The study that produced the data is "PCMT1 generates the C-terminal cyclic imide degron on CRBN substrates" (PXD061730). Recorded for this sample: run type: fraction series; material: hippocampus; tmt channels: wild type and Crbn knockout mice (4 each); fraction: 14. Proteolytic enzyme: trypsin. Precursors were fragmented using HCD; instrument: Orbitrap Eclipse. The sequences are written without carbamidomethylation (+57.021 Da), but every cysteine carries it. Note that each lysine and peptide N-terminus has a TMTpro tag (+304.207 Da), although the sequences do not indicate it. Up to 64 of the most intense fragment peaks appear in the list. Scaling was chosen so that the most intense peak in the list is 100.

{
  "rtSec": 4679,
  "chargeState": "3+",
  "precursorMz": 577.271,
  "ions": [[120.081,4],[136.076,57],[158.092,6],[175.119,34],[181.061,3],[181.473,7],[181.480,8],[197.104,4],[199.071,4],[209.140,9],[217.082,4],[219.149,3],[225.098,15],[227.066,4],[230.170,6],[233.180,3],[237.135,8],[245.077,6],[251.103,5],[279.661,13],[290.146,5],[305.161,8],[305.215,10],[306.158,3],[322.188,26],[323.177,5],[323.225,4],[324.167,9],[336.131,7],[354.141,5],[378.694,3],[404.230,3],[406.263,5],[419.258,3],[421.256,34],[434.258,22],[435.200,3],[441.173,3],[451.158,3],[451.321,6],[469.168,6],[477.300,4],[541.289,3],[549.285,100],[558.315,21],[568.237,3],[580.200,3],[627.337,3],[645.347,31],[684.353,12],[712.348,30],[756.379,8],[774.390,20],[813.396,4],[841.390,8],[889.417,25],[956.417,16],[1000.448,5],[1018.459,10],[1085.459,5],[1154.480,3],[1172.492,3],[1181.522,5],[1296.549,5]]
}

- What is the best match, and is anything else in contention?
  EDYEDESHVFR - very strong

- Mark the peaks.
  imm(F)	120.081
imm(Y)	136.076
y1-NH3	158.092
y1	175.119
internal SH-CO	197.104
internal ES-H2O	199.071
internal HV-CO	209.140
internal ES	217.082
internal SH	225.098
internal ED-H2O	227.066
internal HV	237.135
internal ED	245.077
y4^2	279.661
y2-NH3	305.161
intact tag	305.215
internal SHV-H2O	306.158
y2	322.188
y5^2	323.177
internal SHV	324.167
internal ESH-H2O	336.131
internal ESH	354.141
y6-H2O^2	378.694
y3-NH3	404.230
a1	406.263
y3	421.256
b1	434.258
internal DESH	469.168
y4-NH3	541.289
b2	549.285
y4	558.315
y5-H2O	627.337
y5	645.347
a3	684.353
b3	712.348
y6-H2O	756.379
y6	774.390
a4	813.396
b4	841.390
y7	889.417
b5	956.417
y8-H2O	1000.448
y8	1018.459
b6	1085.459
b7-H2O	1154.480
b7	1172.492
y9	1181.522
y10	1296.549